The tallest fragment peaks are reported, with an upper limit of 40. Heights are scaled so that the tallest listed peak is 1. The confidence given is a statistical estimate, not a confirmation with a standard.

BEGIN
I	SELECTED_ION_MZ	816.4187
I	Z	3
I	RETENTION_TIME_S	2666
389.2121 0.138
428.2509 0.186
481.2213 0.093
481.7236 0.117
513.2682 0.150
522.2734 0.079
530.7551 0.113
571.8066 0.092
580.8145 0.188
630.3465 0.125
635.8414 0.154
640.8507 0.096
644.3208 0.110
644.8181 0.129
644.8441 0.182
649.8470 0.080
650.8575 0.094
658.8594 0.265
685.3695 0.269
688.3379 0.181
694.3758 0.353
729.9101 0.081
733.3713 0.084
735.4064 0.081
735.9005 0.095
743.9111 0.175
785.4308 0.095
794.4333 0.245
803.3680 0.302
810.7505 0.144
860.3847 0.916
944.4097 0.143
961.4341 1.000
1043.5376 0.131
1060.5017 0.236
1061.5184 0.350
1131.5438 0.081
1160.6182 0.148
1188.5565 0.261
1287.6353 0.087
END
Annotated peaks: y(3) 389.2121 | y(6) 688.3379 | y(7) 803.3680 | y(8) 860.3847 | y(9) 961.4341 | y(9)^2+ 481.2213 | y(10) 1060.5017 | y(10)^2+ 530.7551 | y(11) 1131.5438 | y(12) 1188.5565 | y(13) 1287.6353 | y(13)^2+ 644.3208 | b(4) 428.2509 | b(12) 1160.6182 | b(12)^2+ 580.8145 | b(13)^2+ 630.3465 | b(14)^2+ 658.8594 | b(15)^2+ 694.3758 | b(16)^2+ 743.9111 | b(17)^2+ 794.4333 | y(9)-NH3 944.4097 | b(11)-H2O 1043.5376 | b(11)-H2O^2+ 522.2734 | b(12)-H2O^2+ 571.8066 | b(14)-H2O^2+ 649.8470 | b(15)-H2O^2+ 685.3695 | b(17)-H2O^2+ 785.4308 | precursor-NH3^3+ 810.7505 | y(13)^2+ 13C 644.8181
Potential peptides:
- VKEAVSSATSTVVGAVTGDNNANQK	0.90
Formula: C100H171N31O40; Theoretical neutral mass: 2446.2300 Da; Mass error: +1.8 ppm; Bonds covered: 10 of 24; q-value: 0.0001; Observed mass: 2446.234 Da; Order taken from the database: V1-A4, V5-V12, N20-A22, N23-K25

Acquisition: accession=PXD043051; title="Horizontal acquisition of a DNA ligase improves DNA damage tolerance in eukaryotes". Sample organism: Adineta vaga. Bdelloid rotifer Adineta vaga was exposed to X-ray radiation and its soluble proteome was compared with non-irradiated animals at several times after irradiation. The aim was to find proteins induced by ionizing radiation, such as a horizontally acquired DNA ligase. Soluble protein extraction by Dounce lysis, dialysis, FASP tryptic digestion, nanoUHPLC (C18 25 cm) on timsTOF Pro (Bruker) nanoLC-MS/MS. Conditions of this sample: material: whole animal soluble protein extract. The proteins were cleaved with trypsin. Mass spectrometer used: timsTOF Pro.